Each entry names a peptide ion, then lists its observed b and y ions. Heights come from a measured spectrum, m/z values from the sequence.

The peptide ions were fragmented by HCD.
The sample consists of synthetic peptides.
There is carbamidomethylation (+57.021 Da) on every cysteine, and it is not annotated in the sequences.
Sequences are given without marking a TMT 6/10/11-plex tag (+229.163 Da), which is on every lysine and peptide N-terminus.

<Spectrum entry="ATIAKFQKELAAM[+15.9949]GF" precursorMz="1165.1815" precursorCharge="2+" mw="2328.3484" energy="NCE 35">
<m_z>301.207 370.143 402.255 515.339 586.376 609.884 788.513 853.034 872.497 909.576 943.634 945.095 980.614 1054.131 1090.703 1218.761</m_z>
<h>15.0 3.0 19.0 14.0 14.0 3.0 24.0 75.0 5.0 78.0 11.0 100.0 69.0 8.0 15.0 10.0</h>
<assignment>"b1" "y3" "b2" "b3" "b4" "b7++" "b8++" "b9++" "y11++" "b10++" "b5" "b11++" "b12++" "b13++" "b6" "b7"</assignment>
</Spectrum>

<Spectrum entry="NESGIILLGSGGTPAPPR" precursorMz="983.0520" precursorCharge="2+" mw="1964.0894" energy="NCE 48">
<m_z>175.119 272.172 344.213 369.224 440.262 473.256 537.314 560.288 617.309 638.362 695.383 703.412 730.393 752.405 839.437 843.477 896.458 956.561 1009.543 1069.646 1122.627 1235.711</m_z>
<h>33.3 14.1 62.8 37.2 5.1 50.0 24.4 38.5 100.0 1.3 2.6 14.1 70.5 5.1 1.3 35.9 6.4 10.3 5.1 2.6 2.6 2.6</h>
<assignment>"y1" "y2" "b1" "y3" "y4" "b2" "y5" "b3" "b4" "y6" "y7" "y15++" "b5" "y8" "y9" "b6" "y10" "b7" "y11" "b8" "y12" "y13"</assignment>
</Spectrum>

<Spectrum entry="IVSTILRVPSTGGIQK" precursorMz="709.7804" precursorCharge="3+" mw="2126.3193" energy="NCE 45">
<m_z>343.254 376.276 442.323 504.334 506.839 508.801 529.355 617.418 630.402 636.385 674.440 727.451 731.461 743.486 749.469 755.961 799.993 832.509 843.509 856.570 876.533 893.043 919.541 1012.672 1016.594 1115.662 1384.847 1510.915</m_z>
<h>97.0 63.0 51.0 51.0 22.0 3.0 37.0 10.0 100.0 3.0 17.0 3.0 27.0 73.0 3.0 11.0 4.0 20.0 9.0 36.0 6.0 11.0 20.0 9.0 69.0 9.0 4.0 3.0</h>
<assignment>"b1" "y1" "b2" "y2" "b7++" "y8++" "b3" "y3" "b4" "y10++" "y4" "b12++" "y5" "b5" "y12++" "b13++" "y13++" "y6" "y14++" "b6" "b15++" "y15++" "y7" "b7" "y8" "y9" "y11" "b13"</assignment>
</Spectrum>

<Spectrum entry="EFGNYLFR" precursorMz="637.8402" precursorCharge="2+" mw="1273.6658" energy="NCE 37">
<m_z>175.119 322.187 359.213 435.271 506.281 563.303 598.335 677.346 712.378 769.399 840.409 916.468 953.493</m_z>
<h>71.0 10.0 35.0 6.0 13.0 13.0 8.0 100.0 3.0 15.0 85.0 48.0 38.0</h>
<assignment>"y1" "y2" "b1" "y3" "b2" "b3" "y4" "b4" "y5" "y6" "b5" "y7" "b6"</assignment>
</Spectrum>

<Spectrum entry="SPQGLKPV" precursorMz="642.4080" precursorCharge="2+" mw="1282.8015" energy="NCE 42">
<m_z>215.139 317.202 414.255 484.311 535.342 542.314 572.397 583.869 599.335 712.419 742.502 870.561 967.614</m_z>
<h>22.0 100.0 3.0 6.0 48.0 16.0 29.0 3.0 25.0 25.0 21.0 5.0 28.0</h>
<assignment>"y2" "b1" "b2" "y7++" "b6++" "b3" "y3" "b7++" "b4" "b5" "y5" "y6" "y7"</assignment>
</Spectrum>